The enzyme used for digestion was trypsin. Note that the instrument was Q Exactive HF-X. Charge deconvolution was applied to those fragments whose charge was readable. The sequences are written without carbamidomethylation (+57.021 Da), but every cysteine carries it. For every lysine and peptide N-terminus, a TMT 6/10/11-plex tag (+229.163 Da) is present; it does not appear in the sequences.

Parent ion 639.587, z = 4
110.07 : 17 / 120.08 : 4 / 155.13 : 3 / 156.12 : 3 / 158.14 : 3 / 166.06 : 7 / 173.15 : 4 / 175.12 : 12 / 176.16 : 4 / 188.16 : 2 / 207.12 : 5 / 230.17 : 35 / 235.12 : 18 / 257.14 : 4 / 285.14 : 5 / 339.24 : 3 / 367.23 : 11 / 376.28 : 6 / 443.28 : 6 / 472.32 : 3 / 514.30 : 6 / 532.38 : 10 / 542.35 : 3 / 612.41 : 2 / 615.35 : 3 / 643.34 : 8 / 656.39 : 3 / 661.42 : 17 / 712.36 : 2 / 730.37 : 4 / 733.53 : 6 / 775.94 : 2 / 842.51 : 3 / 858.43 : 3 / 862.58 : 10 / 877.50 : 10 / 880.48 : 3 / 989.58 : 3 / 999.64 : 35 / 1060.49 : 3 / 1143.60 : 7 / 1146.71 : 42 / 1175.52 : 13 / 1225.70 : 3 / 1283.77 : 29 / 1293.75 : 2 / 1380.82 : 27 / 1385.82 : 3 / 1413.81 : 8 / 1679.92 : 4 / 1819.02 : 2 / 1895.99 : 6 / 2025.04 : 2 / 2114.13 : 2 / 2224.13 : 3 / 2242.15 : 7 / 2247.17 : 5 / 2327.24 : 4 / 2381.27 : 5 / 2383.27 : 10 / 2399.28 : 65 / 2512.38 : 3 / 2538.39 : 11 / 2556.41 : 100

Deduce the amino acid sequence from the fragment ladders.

The precursor m/z of 639.587 at charge 4+ translates to a neutral mass of 2554.319 Da.

y ladder (C-terminus first), start = water + proton (19.018):
y1 376.28: +357.26 = K(+229.16)
y2 733.53: +357.25 = K(+229.16)
y3 862.58: +129.05 = E
y4 999.64: +137.06 = H
y5 1146.71: +147.07 = F
y6 1283.77: +137.06 = H
y7 1380.82: +97.05 = P
From the final y ion to the full peptide (MH+): 1174.51 = a stretch that the mass alone does not identify

We read the b series from the N-terminus, starting from a proton (1.007):
b1 367.23: +366.22 = H with the terminal +229.16
b2 514.30: +147.07 = F
b3 643.34: +129.04 = E
b4 730.37: +87.03 = S
b5 858.43: +128.06 = Q
b7 1060.49: +202.06 = possibly A + M, or D + S (order not shown)
b8 1175.52: +115.03 = D

Result: HFESQ[gap 202.06]DPHFHEKK, incomplete where a mass is shown.

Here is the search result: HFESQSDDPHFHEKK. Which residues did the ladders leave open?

Gap 202.06 -> SD (202.059)
Total: 2554.317 Da calculated, 2554.319 Da from the precursor.

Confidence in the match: 99%
What each peak is: 376.28 is y1, 733.53 is y2, 862.58 is y3, 999.64 is y4, 1146.71 is y5, 1283.77 is y6, 1380.82 is y7, 367.23 is b1, 514.30 is b2, 643.34 is b3, 730.37 is b4, 858.43 is b5, 1060.49 is b7, 1175.52 is b8, 712.36 is b4-H2O, 339.24 is a1, 615.35 is a3, 110.07 is imm H, 120.08 is imm F, 230.17 is tag ion